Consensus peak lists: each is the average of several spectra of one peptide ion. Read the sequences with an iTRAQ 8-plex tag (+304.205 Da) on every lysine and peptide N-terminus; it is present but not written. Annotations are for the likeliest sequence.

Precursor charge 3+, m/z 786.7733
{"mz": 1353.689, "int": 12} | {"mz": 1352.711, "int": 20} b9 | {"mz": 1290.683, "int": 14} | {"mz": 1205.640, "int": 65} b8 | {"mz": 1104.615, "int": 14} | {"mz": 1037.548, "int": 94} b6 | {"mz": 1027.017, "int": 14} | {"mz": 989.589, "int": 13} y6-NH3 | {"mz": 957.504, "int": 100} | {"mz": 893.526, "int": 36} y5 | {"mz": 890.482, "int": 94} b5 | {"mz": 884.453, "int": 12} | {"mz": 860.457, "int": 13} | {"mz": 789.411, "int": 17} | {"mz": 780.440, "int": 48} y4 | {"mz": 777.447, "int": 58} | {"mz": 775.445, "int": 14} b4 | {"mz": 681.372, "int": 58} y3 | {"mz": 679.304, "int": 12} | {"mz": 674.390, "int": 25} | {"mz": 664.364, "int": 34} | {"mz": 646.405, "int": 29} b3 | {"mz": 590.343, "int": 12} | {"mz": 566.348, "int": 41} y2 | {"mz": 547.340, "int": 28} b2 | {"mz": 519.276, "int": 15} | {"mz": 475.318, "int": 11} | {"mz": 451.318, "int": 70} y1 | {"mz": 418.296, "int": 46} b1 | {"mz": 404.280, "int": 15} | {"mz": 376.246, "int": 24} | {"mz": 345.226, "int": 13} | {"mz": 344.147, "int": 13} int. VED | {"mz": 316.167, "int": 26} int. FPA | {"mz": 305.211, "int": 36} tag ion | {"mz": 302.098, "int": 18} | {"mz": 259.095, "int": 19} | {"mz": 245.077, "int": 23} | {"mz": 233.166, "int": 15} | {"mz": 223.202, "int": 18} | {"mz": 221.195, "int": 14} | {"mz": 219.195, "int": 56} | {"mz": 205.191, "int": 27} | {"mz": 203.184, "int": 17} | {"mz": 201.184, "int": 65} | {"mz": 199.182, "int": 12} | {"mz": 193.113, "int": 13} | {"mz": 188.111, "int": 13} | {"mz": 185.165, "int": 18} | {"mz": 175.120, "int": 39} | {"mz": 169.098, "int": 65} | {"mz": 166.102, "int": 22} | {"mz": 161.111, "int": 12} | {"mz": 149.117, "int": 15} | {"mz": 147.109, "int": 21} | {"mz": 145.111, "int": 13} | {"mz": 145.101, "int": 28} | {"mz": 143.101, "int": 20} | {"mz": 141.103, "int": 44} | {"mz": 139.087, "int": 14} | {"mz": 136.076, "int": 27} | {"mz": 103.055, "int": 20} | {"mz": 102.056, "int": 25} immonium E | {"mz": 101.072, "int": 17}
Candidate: IEVEDFPAFILVDDK
Conf.: near certain
Calculated monoisotopic mass: 2357.2980 Da; Intensity explained: 41%; Stretches of unproven order: P7-A8

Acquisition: Sample species: Escherichia coli. Fragmentation = HCD.